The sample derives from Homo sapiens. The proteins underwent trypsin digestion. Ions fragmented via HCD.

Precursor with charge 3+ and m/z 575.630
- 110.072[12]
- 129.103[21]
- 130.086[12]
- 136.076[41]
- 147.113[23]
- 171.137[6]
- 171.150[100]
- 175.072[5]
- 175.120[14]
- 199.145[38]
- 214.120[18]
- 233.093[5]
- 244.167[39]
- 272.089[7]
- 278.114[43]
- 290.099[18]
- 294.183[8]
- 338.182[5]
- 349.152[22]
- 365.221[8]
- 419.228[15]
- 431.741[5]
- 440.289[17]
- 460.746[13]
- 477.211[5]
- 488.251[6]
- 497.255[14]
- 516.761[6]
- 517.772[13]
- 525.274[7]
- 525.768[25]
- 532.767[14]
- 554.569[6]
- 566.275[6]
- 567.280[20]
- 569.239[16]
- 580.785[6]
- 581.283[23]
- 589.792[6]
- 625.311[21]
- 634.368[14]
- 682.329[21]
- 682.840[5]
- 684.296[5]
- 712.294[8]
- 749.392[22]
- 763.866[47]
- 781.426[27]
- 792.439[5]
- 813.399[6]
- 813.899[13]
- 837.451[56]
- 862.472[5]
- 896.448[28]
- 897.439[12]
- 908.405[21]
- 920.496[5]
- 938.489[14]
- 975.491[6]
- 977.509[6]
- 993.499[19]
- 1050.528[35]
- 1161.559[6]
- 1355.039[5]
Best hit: VVYNAQGPN[Deamidated]GSSGKAFK - 99%
Protein: Ras-related protein Rab-27B (RAB27B, O00194)
Species: Homo sapiens
Observed mass: 1723.868 Da
Residues the ladder does not order: G10-K14
Peak identities: {"147.113": "y1+", "294.183": "y2+", "365.221": "y3+", "781.426": "y8+", "896.448": "y9+", "993.499": "y10+", "497.255": "y10++", "1050.528": "y11+", "525.768": "y11++", "589.792": "y12++", "625.311": "y13++", "682.329": "y14++", "763.866": "y15++", "813.399": "y16++", "199.145": "b2+", "129.103": "y1-H2O+", "130.086": "y1-NH3+", "975.491": "y10-H2O+", "488.251": "y10-H2O++", "516.761": "y11-H2O++", "1161.559": "y12-NH3+", "580.785": "y12-H2O++", "581.283": "y12-NH3++", "171.150": "a2+", "175.072": "int. SS", "278.114": "int. YN", "349.152": "int. YNA", "477.211": "int. YNAQ", "136.076": "immonium Y"}